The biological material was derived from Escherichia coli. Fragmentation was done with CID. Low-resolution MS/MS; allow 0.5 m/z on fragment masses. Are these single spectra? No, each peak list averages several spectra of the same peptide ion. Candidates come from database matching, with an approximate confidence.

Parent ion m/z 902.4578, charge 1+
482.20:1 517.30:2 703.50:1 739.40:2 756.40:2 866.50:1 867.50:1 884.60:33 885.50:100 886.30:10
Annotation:
y(4) 517.30
precursor-H2O 884.60
precursor-NH3 885.50
Putative peptide: QAGELQEK, 90%
Molecular formula: C37H63N11O15
Share of listed intensity explained: 88%
Cleavages seen: 1 of 7
Protein: Small ribosomal subunit protein uS5 (rpsE, P0A7W1)
Organism: Escherichia coli
Order not fixed by the main ion series: Q1-E4, L5-K8